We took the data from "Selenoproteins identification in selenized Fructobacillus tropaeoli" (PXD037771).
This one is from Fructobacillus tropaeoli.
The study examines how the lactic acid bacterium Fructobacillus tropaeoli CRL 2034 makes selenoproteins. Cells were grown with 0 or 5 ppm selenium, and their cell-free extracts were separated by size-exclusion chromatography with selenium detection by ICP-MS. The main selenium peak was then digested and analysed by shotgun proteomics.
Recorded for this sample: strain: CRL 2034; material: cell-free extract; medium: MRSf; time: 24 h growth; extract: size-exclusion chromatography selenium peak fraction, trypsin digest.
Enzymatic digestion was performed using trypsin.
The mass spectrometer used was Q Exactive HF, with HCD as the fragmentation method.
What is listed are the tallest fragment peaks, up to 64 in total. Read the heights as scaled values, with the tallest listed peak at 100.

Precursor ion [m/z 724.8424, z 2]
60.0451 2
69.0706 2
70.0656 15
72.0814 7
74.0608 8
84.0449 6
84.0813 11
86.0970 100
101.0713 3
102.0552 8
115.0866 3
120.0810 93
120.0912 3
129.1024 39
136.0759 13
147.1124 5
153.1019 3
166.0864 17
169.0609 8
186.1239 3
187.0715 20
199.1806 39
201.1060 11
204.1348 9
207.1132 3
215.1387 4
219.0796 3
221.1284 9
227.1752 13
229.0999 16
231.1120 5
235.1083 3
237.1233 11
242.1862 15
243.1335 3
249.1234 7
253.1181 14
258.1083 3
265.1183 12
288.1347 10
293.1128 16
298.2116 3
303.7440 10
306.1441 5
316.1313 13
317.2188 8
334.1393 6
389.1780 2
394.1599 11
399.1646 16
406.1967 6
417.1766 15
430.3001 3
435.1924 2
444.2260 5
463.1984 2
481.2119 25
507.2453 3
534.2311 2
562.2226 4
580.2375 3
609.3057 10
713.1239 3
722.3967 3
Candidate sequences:
  EGFTYELKPMSF	99%
Modified residues: none
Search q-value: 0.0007
Species: Fructobacillus tropaeoli
Precursor neutral mass: 1447.670 Da
Order not fixed by the main ion series: E1-G2, Y5-E6, P9-M10
Fragment assignments: 166.0864 y1, 253.1181 y2, 481.2119 y4, 609.3057 y5, 722.3967 y6, 187.0715 b2, 334.1393 b3, 435.1924 b4, 235.1083 y2-H2O, 463.1984 y4-H2O, 169.0609 b2-H2O, 316.1313 b3-H2O, 417.1766 b4-H2O, 580.2375 b5-H2O, 102.0552 a1, 306.1441 a3, 201.1060 int(PM-CO), 215.1387 int(EL-CO), 219.0796 int(MS), 221.1284 int(FT-CO), 229.0999 int(PM), 231.1120 int(FT-H2O), 237.1233 int(TY-CO), 242.1862 int(LK), 243.1335 int(EL), 249.1234 int(FT), 265.1183 int(TY), 293.1128 int(YE), 394.1599 int(TYE), 406.1967 int(YEL), 444.2260 int(KPMS), 507.2453 int(TYEL), 60.0451 immonium S, 70.0656 immonium P, 74.0608 immonium T, 84.0449 immonium E-H2O, 84.0813 immonium K-NH3, 86.0970 immonium L/I, 120.0810 immonium F, 136.0759 immonium Y